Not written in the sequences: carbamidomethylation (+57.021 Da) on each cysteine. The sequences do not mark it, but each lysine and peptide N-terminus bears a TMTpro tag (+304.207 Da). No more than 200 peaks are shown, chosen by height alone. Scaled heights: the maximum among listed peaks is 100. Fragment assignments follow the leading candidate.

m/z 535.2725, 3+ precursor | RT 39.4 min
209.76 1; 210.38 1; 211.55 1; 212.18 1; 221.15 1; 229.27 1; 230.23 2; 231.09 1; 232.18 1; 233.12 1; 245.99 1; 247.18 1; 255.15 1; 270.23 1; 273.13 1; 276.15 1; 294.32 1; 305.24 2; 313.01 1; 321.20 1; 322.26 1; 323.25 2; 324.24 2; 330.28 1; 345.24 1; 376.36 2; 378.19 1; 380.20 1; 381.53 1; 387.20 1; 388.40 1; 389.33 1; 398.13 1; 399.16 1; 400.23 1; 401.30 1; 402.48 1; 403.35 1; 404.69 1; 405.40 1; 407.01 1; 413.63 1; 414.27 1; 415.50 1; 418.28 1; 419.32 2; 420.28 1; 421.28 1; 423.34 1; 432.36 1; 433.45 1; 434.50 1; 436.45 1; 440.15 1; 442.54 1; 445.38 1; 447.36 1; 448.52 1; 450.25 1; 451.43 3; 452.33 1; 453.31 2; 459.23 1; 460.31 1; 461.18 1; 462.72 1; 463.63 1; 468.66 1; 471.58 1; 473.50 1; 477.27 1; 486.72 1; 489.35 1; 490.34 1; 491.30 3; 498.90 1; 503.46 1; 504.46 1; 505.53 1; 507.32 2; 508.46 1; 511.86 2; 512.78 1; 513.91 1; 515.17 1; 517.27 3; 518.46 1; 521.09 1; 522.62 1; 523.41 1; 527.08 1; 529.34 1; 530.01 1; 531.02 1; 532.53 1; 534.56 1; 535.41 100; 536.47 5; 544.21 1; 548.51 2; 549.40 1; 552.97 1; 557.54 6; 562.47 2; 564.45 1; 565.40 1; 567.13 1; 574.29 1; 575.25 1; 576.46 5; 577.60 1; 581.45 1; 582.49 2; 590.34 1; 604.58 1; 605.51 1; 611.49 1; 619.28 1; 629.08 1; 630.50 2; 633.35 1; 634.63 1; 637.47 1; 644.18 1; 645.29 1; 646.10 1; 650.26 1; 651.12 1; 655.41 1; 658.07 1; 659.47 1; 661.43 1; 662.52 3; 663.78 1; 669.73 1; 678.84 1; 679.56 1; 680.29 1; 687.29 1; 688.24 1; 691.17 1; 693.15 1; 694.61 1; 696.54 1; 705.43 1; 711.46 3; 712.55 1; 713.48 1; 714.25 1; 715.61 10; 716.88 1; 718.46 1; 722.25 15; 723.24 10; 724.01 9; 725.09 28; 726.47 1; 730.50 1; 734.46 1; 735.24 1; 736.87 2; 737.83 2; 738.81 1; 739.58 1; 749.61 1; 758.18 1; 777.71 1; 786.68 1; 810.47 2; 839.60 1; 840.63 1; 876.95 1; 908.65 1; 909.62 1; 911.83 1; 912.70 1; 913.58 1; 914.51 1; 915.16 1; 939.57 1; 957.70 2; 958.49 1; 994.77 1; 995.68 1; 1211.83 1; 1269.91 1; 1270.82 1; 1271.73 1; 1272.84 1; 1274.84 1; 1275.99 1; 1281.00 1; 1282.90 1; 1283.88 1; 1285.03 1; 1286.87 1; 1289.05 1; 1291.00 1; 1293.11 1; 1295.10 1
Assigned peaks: 715.61 b9^2+, 557.54 y8^2+, 576.46 b7^2+, 711.46 y5, 491.30 b2, 511.86 b6^2+, 582.49 y4, 630.50 b3-NH3, 453.31 y3, 810.47 y6, 376.36 b1, 712.55 y5 isotope
Candidate sequences:
#1 ADRFVEEYDR, 99%
Mods: only the fixed ones
Chemical formula: C64[13C]7H107N17[15N]2O23
Theoretical neutral mass: 1602.7963 Da
Error: -0.4 ppm
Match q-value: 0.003
Stretches of unproven order: R3-F4, Y8-D9

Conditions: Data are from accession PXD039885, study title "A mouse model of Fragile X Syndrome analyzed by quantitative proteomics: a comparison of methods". The sample was taken from Mus musculus. Sample details: material: cerebellum; tmt mix: wild type and Fmr1 knockout. Cleaved with trypsin. Note that the data were acquired on Orbitrap Eclipse with HCD fragmentation. MS2 resolution: low (0.5 m/z tolerance).